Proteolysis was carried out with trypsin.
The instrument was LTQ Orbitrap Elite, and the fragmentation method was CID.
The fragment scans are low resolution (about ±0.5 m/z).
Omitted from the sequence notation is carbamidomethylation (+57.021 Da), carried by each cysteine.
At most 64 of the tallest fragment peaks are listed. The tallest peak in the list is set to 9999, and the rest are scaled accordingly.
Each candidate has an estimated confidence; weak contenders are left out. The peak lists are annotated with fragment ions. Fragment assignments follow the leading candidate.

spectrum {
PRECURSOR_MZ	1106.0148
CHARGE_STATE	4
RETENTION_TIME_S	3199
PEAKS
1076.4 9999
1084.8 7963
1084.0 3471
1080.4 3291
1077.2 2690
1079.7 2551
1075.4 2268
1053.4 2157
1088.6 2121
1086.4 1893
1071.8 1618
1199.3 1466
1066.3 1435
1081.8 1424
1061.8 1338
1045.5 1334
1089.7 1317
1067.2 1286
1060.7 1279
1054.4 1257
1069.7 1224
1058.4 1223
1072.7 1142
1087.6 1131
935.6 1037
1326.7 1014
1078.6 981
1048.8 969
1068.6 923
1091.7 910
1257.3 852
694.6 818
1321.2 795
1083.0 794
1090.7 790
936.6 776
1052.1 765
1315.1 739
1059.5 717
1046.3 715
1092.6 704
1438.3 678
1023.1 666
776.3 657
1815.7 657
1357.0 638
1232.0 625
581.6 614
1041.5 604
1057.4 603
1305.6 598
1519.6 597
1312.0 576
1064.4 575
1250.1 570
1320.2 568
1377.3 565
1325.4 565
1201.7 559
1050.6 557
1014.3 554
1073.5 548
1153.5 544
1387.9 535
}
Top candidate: no reliable match
Neutral mass: 4420.030 Da